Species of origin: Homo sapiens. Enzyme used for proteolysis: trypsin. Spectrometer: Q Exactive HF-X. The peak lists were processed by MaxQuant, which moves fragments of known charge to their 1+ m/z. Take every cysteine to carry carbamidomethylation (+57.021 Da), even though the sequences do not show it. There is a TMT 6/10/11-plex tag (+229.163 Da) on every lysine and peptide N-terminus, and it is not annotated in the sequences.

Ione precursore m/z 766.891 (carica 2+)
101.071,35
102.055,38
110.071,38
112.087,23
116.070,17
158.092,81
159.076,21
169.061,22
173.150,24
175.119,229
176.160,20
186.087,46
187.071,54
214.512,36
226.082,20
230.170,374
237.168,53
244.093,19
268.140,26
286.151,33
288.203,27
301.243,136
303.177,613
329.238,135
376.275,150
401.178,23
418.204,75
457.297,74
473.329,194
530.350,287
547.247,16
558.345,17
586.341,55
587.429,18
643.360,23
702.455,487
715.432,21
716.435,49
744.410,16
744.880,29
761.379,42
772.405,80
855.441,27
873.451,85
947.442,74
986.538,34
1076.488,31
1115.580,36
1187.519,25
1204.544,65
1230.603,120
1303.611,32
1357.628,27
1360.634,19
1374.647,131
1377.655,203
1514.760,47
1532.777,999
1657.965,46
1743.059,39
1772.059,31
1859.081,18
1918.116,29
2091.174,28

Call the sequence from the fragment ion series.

Precursor m/z 766.891 at 2+ works out to 1531.767 Da neutral mass.

The y ladder begins at 19.018 (water plus a proton) and is read from the C-terminus:
y1 175.119: +156.101 = R
y(n) 303.177: +128.058 = a gap (could be Q, or A + G, in either order)
y(n) 418.204: +115.027 = D
y(n) 547.247: +129.043 = E
y(n) 761.379: +214.132 = a gap (could be L/I + T, in either order)
y(n) 947.442: +186.063 = a gap (could be W, or A + D, or E + G, in either order)
y(n) 1076.488: +129.046 = E
y(n) 1204.544: +128.056 = Q
Spacing between the final y ion and MH+: 328.23 = V with the terminal +229.16

b ladder from the N-terminus, baseline proton = 1.007:
b1 329.238: +328.231 = V with the terminal +229.16
b2 457.297: +128.059 = Q
b3 586.341: +129.044 = E
b4 643.360: +57.019 = G
b5 772.405: +129.045 = E
b6 873.451: +101.046 = T
b7 986.538: +113.087 = L/I
b8 1115.580: +129.042 = E
b9 1230.603: +115.023 = D
Gap between the last b ion and the whole peptide (MH+, less water): 284.16 = a gap (could be Q + R, in either order)

The steps fix VQEGETLED<128.058>R, where a mass stands for residues that they leave open. Read L as L or I.

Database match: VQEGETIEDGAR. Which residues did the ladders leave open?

128.058 Da is GA, whose residues add up to 128.059.
Total: 1531.768 Da calculated, 1531.767 Da from the precursor.

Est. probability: 0.99
Identified fragments: 1532.777 [prec], 303.177 [y3], 230.170 [tag ion], 175.119 [y1], 301.243 [a1], 329.238 [b1], 1230.603 [b9], 873.451 [b6], 158.092 [y1-17], 772.405 [b5], 418.204 [y4], 457.297 [b2], 947.442 [y9], 1204.544 [y11], 586.341 [b3], 761.379 [y7], 102.055 [E immonium], 1115.580 [b8], 101.071 [Q immonium], 986.538 [b7], 286.151 [y3-17], 1076.488 [y10], 855.441 [b6-18], 1187.519 [y11-17], 112.087 [R-17 immonium], 401.178 [y4-17], 643.360 [b4], 244.093 [internal DGA], 558.345 [a3], 744.410 [a5], 547.247 [y5]